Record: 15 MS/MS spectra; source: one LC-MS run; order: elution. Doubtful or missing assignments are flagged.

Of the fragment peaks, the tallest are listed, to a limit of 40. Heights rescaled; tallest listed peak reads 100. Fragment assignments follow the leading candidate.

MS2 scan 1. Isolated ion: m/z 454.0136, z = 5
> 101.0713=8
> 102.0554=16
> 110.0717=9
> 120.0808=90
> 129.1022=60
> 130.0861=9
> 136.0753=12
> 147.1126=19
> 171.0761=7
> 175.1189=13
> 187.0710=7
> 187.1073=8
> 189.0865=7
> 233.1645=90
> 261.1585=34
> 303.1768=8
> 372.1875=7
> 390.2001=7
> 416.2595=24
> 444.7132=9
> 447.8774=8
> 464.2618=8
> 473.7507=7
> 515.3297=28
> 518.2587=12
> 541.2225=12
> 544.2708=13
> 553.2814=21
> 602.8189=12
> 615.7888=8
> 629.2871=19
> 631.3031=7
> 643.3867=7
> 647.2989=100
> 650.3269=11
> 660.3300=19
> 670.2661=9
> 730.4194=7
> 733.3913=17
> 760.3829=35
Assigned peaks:
102.0554: a1
129.1022: y1-H2O
130.0861: y1-NH3
147.1126: y1
187.0710: b2
541.2225: b5-H2O
544.2708: y9-H2O(2+)
553.2814: y9(2+)
602.8189: y10(2+)
660.3300: y11(2+)
670.2661: b6-H2O
733.3913: y6
Putative peptide: EGKEDEASTDVDEKPKETMK
Posterior probability: 90%
Formula: C92H152N24O40S | Calculated mass: 2265.0318 Da | Precursor error: -0.1 ppm

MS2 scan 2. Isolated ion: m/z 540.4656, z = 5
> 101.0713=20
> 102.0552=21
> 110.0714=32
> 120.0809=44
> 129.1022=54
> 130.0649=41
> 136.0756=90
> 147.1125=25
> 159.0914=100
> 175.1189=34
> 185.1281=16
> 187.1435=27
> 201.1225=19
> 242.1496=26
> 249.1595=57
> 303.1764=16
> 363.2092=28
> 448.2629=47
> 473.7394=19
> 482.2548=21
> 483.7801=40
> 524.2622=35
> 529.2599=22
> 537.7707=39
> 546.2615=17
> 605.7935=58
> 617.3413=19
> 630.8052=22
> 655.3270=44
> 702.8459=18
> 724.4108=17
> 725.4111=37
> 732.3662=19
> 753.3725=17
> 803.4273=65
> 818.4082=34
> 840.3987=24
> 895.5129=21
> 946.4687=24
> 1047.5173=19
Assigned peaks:
101.0713: Imm-Q
102.0552: Imm-E
120.0809: Imm-F
136.0756: Imm-Y
159.0914: Imm-W
175.1189: y1
303.1764: y2
473.7394: b9(2+)
524.2622: y9(2+)
529.2599: b10-NH3(2+)
537.7707: b10(2+)
605.7935: y10(2+)
617.3413: y5
630.8052: b11(2+)
655.3270: y11(2+)
818.4082: y7
946.4687: b9
1047.5173: y9
Putative peptide: KRPDFASSGQWEVYTQSNGKEQR
Posterior probability: 90%
Formula: C116H176N36O39 | Calculated mass: 2697.2895 Da | Precursor error: +0.8 ppm

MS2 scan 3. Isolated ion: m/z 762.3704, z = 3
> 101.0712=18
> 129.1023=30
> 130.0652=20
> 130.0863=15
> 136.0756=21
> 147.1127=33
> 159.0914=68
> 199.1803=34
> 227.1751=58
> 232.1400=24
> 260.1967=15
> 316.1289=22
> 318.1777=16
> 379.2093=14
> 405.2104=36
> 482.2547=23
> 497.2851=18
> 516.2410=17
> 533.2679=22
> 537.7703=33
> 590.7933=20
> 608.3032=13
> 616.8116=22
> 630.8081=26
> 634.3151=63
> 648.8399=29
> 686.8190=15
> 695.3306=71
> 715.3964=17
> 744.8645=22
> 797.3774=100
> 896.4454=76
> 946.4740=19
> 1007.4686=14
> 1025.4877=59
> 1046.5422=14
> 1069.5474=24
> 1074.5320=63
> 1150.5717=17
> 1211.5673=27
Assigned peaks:
101.0712: Imm-Q
129.1023: y1-H2O
130.0863: y1-NH3
136.0756: Imm-Y
147.1127: y1
159.0914: Imm-W
316.1289: internal WE
318.1777: y3
405.2104: y4
497.2851: b4
516.2410: y5-NH3
533.2679: y5
537.7703: b10(2+)
630.8081: b11(2+)
634.3151: y6
686.8190: b12-NH3(2+)
695.3306: b12(2+)
744.8645: b13(2+)
797.3774: y7
896.4454: y8
946.4740: b9
1025.4877: y9
1046.5422: a10
1074.5320: b10
1211.5673: y10
Putative peptide: KRPDFASSGQWEVYTQSNGK
Posterior probability: 99%
Formula: C100H149N29O33 | Calculated mass: 2284.0873 Da | Precursor error: +0.9 ppm

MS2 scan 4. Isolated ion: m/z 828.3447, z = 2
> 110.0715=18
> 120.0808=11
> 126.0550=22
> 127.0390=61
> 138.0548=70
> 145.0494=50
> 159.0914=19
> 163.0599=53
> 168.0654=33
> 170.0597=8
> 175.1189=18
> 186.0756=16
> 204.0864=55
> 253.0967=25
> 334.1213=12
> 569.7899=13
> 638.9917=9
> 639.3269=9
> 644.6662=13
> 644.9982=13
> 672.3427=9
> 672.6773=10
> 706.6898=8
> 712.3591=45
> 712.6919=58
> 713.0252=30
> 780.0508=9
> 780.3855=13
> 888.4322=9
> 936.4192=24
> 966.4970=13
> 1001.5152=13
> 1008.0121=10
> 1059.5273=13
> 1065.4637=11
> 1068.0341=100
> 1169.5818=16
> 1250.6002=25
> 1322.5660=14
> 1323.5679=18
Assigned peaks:
159.0914: Imm-W
175.1189: y1
334.1213: b2
936.4192: y7
1065.4637: y8
1322.5660: y10
1323.5679: y10 13C
Putative peptide: WM[Oxidation]EQEGPEYWER
Posterior probability: 90%
Formula: C74H98N18O24S | Calculated mass: 1654.6722 Da | Precursor error: +1.6 ppm

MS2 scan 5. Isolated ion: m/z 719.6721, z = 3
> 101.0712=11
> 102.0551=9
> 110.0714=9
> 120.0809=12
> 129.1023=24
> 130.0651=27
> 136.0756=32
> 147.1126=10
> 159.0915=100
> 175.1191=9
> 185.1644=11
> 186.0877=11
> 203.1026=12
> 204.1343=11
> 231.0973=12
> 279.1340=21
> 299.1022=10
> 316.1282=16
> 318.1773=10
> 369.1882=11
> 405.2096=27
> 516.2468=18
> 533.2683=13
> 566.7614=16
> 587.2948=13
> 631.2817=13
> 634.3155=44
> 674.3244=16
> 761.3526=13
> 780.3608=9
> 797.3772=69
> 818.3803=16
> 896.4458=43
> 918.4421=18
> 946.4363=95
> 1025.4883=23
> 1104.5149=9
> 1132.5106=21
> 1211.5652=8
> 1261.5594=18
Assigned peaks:
101.0712: Imm-Q
102.0551: Imm-E
120.0809: Imm-F
129.1023: y1-H2O
136.0756: Imm-Y
147.1126: y1
159.0915: Imm-W
186.0877: internal GQ
204.1343: y2
316.1282: internal WE
318.1773: y3
369.1882: b3
405.2096: y4
533.2683: y5
566.7614: b10(2+)
587.2948: b5
631.2817: b11(2+)
634.3155: y6
674.3244: b6
761.3526: b7
797.3772: y7
818.3803: b8
896.4458: y8
918.4421: a9
946.4363: b9
1025.4883: y9
1104.5149: a10
1132.5106: b10
1211.5652: y10
1261.5594: b11
Putative peptide: RPDFASSGQWEVYTQSNGK
Posterior probability: 99%
Formula: C94H137N27O32 | Calculated mass: 2155.9923 Da | Precursor error: +1.0 ppm

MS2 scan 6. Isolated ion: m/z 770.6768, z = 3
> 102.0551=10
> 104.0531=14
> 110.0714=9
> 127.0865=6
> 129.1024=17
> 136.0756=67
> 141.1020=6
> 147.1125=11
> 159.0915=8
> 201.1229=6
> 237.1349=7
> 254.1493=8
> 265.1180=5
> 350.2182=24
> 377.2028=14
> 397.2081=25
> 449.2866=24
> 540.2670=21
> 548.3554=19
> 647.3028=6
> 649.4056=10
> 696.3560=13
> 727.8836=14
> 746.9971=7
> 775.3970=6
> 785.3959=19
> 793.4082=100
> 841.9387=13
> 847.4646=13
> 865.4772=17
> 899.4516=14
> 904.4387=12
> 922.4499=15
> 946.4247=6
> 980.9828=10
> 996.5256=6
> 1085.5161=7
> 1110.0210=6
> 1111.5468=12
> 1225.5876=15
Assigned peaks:
102.0551: Imm-E
104.0531: Imm-M
129.1024: y1-H2O
136.0756: Imm-Y
141.1020: a2
147.1125: y1
159.0915: Imm-W
746.9971: y17(3+)
Putative peptide: APWM[Oxidation]EQEGPEYWERETQK
Posterior probability: 60%
Looks chimeric with: VIHVVTSEMDNYEPGVYTEK (3+), giving b3 350.2182, y3 377.2028, b4 449.2866, y4 540.2670, b5 548.3554, b6 649.4056, y6 696.3560, y7 793.4082, b8 865.4772, y8 922.4499, y9 1085.5161, b10 1111.5468, b11 1225.5876

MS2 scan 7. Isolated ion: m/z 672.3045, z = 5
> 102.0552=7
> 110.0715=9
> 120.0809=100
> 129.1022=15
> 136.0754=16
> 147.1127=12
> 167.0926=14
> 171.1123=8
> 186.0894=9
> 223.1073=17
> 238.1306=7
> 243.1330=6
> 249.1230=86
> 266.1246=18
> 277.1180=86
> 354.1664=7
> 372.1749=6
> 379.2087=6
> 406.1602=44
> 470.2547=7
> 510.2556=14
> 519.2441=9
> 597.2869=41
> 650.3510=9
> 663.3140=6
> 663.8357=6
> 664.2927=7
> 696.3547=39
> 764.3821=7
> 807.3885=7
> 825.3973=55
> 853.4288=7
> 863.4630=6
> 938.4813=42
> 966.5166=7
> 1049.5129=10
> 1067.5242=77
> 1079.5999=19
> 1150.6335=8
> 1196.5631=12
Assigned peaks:
102.0552: Imm-E
110.0715: Imm-H
120.0809: Imm-F
136.0754: Imm-Y
223.1073: a2
470.2547: y4
664.2927: b6
Putative peptide: SYGQLDIFPTQDTYHPM[Oxidation]SEYPTYHTHGR
Posterior probability: 60%
Looks chimeric with: FEELEVSSFEK (2+), giving y1 147.1127, b2 277.1180, b3 406.1602, y4 510.2556, b4 519.2441, y5 597.2869, y6 696.3547, y7 825.3973, y8 938.4813, y9 1067.5242, y10 1196.5631

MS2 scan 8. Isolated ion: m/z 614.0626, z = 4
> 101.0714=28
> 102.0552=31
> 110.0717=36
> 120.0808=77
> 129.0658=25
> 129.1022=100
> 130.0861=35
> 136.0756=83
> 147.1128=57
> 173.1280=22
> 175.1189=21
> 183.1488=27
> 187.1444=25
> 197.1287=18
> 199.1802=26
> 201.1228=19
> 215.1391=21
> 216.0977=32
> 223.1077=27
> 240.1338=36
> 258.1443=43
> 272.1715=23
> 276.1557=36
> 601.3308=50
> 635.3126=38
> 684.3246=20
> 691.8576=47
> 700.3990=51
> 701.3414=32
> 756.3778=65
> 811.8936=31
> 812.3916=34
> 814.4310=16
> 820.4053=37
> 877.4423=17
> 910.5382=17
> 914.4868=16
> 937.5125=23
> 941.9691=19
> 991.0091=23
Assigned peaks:
101.0714: Imm-Q
102.0552: Imm-E
120.0808: Imm-F
129.1022: y1-H2O
130.0861: y1-NH3
136.0756: Imm-Y
147.1128: y1
216.0977: b2
258.1443: y2-H2O
276.1557: y2
635.3126: y10(2+)
684.3246: b6-NH3
691.8576: y11(2+)
701.3414: b6
756.3778: y12(2+)
811.8936: y13-NH3(2+)
812.3916: y13-NH3(2+) 13C
814.4310: b7
820.4053: y13(2+)
991.0091: y16(2+)
Putative peptide: TNEKVELQELNDRFANYIEK
Posterior probability: 90%
Formula: C107H169N29O37 | Calculated mass: 2452.2234 Da | Precursor error: -0.9 ppm

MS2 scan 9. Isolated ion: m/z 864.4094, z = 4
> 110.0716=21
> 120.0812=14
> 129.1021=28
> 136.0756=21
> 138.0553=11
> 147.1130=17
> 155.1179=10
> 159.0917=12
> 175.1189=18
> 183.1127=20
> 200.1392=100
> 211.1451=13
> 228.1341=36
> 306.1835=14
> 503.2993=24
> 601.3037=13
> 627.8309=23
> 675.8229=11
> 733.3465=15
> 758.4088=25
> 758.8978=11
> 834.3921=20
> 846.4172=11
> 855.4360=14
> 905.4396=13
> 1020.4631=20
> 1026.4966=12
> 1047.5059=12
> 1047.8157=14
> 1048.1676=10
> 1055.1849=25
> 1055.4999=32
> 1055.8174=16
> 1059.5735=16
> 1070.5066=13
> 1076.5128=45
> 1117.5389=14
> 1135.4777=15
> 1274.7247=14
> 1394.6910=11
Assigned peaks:
110.0716: Imm-H
129.1021: y1-H2O
147.1130: y1
159.0917: Imm-W
200.1392: a2
228.1341: b2
503.2993: y4
601.3037: y5-NH3
733.3465: y6
834.3921: y7
905.4396: y8
1020.4631: y9
1047.5059: y27(3+)
1076.5128: y28(3+)
1135.4777: y10
Putative peptide: NLSQILSDREEIAHHM[Oxidation]QSTLDDATDDWGIK
Posterior probability: 90%
Formula: C145H228N42O54S | Calculated mass: 3453.6107 Da | Precursor error: -0.6 ppm

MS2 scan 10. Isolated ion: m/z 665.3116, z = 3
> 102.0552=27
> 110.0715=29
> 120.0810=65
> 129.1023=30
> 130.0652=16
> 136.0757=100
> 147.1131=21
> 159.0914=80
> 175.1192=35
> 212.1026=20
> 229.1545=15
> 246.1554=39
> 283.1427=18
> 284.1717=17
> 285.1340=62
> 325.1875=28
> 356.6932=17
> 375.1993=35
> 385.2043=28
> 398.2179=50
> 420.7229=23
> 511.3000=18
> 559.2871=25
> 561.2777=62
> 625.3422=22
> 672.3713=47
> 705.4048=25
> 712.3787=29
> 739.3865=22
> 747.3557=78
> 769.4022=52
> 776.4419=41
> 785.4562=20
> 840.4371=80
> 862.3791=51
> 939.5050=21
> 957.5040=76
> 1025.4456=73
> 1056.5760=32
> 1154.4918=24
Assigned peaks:
102.0552: Imm-E
110.0715: Imm-H
120.0810: Imm-F
136.0757: Imm-Y
159.0914: Imm-W
175.1192: y1
246.1554: y2
285.1340: b2
375.1993: y3
398.2179: b3
420.7229: b7(2+)
511.3000: b4
561.2777: y4
625.3422: b5
739.3865: b6
747.3557: y5
840.4371: b7
862.3791: y6
1025.4456: y7
1154.4918: y8
Putative peptide: FHILNNTEYDWWEAR
Posterior probability: 99%
Formula: C93H124N24O26 | Calculated mass: 1992.9119 Da | Precursor error: +0.6 ppm
Looks chimeric with: IPNIYAIGDVVAGPM[Oxidation]LAHK (3+), giving y1 147.1131, y2 284.1717, b3 325.1875, b6 672.3713, y6 712.3787, y7 769.4022, b7 785.4562, y9 939.5050, b9 957.5040, b10 1056.5760

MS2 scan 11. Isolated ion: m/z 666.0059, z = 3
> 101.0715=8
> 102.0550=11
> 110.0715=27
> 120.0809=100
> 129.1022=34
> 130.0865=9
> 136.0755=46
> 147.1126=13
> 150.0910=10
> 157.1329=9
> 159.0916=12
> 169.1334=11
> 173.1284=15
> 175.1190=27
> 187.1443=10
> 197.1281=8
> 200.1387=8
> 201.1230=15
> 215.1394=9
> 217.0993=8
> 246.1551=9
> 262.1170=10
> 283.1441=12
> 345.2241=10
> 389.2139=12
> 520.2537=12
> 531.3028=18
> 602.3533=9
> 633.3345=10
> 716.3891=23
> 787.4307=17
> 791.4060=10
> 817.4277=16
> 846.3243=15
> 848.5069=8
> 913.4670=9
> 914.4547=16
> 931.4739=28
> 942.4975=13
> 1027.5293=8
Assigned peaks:
120.0809: Imm-F
159.0916: Imm-W
175.1190: y1
187.1443: internal TI-CO
197.1281: internal TI-H2O
215.1394: internal TI
246.1551: y2
262.1170: b2
345.2241: y3
531.3028: y4
716.3891: y6
817.4277: y7
913.4670: y8-H2O
914.4547: y8-NH3
931.4739: y8
1027.5293: y9-NH3
Putative peptide: FNGTIASFNINTNAWVAR
Posterior probability: 90%
Formula: C90H134N26O26 | Calculated mass: 1994.9963 Da | Precursor error: -0.2 ppm

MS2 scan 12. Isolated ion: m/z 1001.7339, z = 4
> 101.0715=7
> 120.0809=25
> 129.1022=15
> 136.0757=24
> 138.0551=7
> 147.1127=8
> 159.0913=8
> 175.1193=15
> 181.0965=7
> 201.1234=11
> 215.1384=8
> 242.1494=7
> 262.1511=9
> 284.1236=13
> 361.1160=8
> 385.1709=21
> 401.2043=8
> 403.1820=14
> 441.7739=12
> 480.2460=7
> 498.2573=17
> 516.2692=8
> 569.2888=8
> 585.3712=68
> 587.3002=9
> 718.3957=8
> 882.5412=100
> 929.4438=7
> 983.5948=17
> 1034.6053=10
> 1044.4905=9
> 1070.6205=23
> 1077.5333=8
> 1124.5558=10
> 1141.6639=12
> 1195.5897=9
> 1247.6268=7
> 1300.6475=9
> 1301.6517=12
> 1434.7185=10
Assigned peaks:
101.0715: Imm-Q
120.0809: Imm-F
136.0757: Imm-Y
175.1193: y1
201.1234: internal VT
215.1384: internal TL
242.1494: internal LQ
262.1511: y2
284.1236: b3-H2O
361.1160: internal C[Carbamidomethyl]EA
385.1709: b4-H2O
401.2043: internal TLAD
403.1820: b4
441.7739: y8(2+)
498.2573: b5-H2O
516.2692: b5
569.2888: b6-H2O
585.3712: y5
587.3002: b6
882.5412: y8
983.5948: y9
1070.6205: y10
1141.6639: y11
Putative peptide: DSVTLADGPM[Oxidation]LSLQSVTFDSAGTYTC[Carbamidomethyl]EASTPTVPLLSR
Posterior probability: 90%
Formula: C171H275N43O63S2 | Calculated mass: 4002.9078 Da | Precursor error: -0.3 ppm

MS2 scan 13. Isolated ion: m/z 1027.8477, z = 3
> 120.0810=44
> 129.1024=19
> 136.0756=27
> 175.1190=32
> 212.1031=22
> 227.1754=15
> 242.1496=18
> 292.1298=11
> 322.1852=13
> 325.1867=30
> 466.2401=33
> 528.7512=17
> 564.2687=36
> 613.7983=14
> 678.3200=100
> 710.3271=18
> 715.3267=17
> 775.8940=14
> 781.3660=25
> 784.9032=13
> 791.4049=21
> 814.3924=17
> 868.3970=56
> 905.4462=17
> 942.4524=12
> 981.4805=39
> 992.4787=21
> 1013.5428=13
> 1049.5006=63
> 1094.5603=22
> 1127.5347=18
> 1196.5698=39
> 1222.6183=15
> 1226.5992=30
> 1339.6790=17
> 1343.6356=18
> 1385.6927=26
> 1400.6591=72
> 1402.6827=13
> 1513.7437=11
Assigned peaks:
120.0810: Imm-F
136.0756: Imm-Y
175.1190: y1
242.1496: internal IQ
292.1298: internal YQ
325.1867: internal NLP
466.2401: y3
528.7512: b9(2+)
564.2687: b10(2+)
613.7983: b11(2+)
678.3200: y5
715.3267: b6
775.8940: b14-H2O(2+)
784.9032: b14(2+)
791.4049: y6
814.3924: b7
905.4462: y7
942.4524: b8
992.4787: y8
1049.5006: y9
1127.5347: b10
1196.5698: y10
1226.5992: b11
1339.6790: b12
1343.6356: y11
1400.6591: y12
1513.7437: y13
Putative peptide: DNDEKIVQNAVIQTIGFFGSNLPDYQR
Posterior probability: 99%
Formula: C136H209N37O45 | Calculated mass: 3080.5203 Da | Precursor error: +0.3 ppm

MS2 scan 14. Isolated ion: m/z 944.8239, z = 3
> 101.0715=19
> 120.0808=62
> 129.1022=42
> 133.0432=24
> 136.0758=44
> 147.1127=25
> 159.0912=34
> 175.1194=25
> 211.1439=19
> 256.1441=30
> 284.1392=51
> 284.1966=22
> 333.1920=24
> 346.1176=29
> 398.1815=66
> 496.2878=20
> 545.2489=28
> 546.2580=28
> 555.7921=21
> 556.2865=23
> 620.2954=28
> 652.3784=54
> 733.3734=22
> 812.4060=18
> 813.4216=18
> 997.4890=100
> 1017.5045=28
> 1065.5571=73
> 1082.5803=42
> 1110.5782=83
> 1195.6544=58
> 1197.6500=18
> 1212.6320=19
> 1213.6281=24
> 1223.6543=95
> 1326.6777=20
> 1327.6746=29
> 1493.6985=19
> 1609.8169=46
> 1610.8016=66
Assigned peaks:
101.0715: Imm-Q
120.0808: Imm-F
129.1022: y1-H2O
133.0432: Imm-C(cam)
147.1127: y1
159.0912: Imm-W
211.1439: internal PI
256.1441: internal PW-CO
284.1392: internal PW
333.1920: y2
346.1176: internal C[Carbamidomethyl]GQ
398.1815: internal PWN
496.2878: b4
545.2489: internal PWNF
555.7921: b10(2+)
620.2954: internal PMLMF
652.3784: b6
733.3734: internal PMLMFI
812.4060: b7
997.4890: b9
1065.5571: y8
1082.5803: a10
1110.5782: b10
1195.6544: a11
1212.6320: y9
1213.6281: y9 13C
1223.6543: b11
1326.6777: y10
1327.6746: y10 13C
1609.8169: y12
Putative peptide: REPIGVC[Carbamidomethyl]GQIIPWNFPMLMFIWK
Posterior probability: 99%
Formula: C135H202N32O29S3 | Calculated mass: 2831.4478 Da | Precursor error: +0.7 ppm

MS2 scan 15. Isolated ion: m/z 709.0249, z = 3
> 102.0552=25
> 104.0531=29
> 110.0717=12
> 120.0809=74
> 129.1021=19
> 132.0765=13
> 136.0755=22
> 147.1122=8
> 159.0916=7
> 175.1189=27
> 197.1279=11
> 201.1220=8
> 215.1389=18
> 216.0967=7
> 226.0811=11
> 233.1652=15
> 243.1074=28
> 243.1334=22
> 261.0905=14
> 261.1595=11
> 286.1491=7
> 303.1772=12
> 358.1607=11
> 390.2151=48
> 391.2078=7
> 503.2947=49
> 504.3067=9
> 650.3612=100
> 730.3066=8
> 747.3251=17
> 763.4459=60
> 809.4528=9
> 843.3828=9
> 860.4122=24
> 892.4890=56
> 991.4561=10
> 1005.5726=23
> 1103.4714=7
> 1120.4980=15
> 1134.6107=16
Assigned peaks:
102.0552: Imm-E
104.0531: Imm-M
120.0809: Imm-F
175.1189: y1
201.1220: internal LS
215.1389: internal EL-CO
216.0967: internal SQ
226.0811: b2-NH3
233.1652: internal FI-CO
243.1074: b2
243.1334: internal EL
261.0905: internal ME
261.1595: internal FI
286.1491: y2-NH3
303.1772: y2
358.1607: internal IDE
503.2947: y4
650.3612: y5
730.3066: b6-NH3
747.3251: b6
763.4459: y6
843.3828: b7-NH3
860.4122: b7
892.4890: y7
991.4561: b8
1005.5726: y8
1103.4714: b9-NH3
1120.4980: b9
1134.6107: y9
Putative peptide: NQFIDELMELEIFLSQR
Posterior probability: 99%
Formula: C95H149N23O30S | Calculated mass: 2124.0561 Da | Precursor error: -1.5 ppm

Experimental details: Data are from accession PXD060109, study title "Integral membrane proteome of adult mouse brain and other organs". Material from Mus musculus was analysed. The sample: genotype: wild type; material: lung; extract: integral membrane fraction (carbonate-extracted); time: adult. enzyme=trypsin.